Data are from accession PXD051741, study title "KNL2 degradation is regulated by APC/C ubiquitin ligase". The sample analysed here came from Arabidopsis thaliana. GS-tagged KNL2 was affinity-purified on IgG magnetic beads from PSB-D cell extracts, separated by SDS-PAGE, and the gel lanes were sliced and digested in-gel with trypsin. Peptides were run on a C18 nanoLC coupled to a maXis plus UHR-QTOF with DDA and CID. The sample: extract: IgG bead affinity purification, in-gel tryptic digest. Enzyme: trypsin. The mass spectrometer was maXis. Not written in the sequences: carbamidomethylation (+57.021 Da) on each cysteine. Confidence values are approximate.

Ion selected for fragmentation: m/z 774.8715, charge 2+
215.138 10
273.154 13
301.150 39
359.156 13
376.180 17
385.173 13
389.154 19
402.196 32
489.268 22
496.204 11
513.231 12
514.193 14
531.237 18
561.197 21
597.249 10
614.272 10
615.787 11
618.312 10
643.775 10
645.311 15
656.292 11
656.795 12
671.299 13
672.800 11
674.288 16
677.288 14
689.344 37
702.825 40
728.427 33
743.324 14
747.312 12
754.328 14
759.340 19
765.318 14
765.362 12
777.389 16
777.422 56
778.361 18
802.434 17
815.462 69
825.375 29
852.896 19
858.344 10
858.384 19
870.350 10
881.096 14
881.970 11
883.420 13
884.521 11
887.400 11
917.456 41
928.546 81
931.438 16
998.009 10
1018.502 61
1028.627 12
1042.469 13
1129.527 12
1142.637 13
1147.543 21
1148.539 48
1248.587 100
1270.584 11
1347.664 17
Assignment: SNVTETDIAEINDK
Probability correct: 99%
PTMs: none
Formula: C63H105N17O28
Theoretical neutral mass: 1547.7315 Da
Error: -2.0 ppm
Intensity explained: 41%
Bond coverage: 10 of 13
Order taken from the database: S1-N2, N12-K14
Explained peaks: 273.15 = a3 | 301.15 = b3 | 359.16 = y3-NH3 | 376.18 = y3 | 385.17 = b4-NH3 | 402.20 = b4 | 489.27 = y4 | 513.23 = b5-H2O | 531.24 = b5 | 614.27 = b6-H2O | 615.79 = y11-H2O++ | 618.31 = y5 | 689.34 = y6 | 747.31 = b7 | 802.43 = y7 | 917.46 = y8 | 931.44 = b9 | 1018.50 = y9 | 1042.47 = b10-H2O | 1129.53 = y10-H2O | 1147.54 = y10 | 1248.59 = y11 | 1270.58 = b12-NH3 | 1347.66 = y12